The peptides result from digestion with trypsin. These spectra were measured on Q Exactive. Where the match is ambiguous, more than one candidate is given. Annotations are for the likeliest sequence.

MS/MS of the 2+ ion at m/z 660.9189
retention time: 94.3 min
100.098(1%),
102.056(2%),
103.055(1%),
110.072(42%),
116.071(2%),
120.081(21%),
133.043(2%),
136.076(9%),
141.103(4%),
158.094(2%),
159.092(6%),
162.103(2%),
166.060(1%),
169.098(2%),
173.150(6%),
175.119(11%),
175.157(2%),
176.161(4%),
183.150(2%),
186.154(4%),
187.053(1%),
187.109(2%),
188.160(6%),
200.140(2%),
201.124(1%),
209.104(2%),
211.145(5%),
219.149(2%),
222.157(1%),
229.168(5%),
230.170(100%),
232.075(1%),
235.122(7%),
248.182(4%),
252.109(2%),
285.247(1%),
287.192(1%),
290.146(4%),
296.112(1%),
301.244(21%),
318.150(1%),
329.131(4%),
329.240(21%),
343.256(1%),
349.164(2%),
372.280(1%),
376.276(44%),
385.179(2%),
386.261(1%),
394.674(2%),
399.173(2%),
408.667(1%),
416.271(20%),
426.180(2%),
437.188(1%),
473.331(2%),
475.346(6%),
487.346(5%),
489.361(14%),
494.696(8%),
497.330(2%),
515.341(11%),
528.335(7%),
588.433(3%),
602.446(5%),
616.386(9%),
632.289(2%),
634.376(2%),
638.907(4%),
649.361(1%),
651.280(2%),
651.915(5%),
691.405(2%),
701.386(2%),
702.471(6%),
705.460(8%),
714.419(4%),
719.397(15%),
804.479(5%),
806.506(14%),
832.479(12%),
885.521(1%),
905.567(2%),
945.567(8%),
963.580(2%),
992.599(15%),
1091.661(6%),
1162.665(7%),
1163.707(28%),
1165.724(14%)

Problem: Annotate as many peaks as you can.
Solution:
230.170  cleaved tag
301.244  a1+
318.150  TCL internal
329.240  b1+
376.276  y1+
416.271  b2+
487.346  a3+
489.361  y2+
497.330  b3-H2O+
515.341  b3+
602.446  y3+
616.386  b4+
651.915  p-H2O++
691.405  a5+
701.386  b5-H2O+
705.460  y4+
719.397  b5+
806.506  y5+
832.479  b6+
905.567  y6+
945.567  b7+
992.599  y7+

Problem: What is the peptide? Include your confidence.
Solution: [TMT6plex]-VSVTCLIK[TMT6plex]
Confidence: confident
Also possible: n/a

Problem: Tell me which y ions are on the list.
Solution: y1, y2, y3, y4, y5, y6 and y7.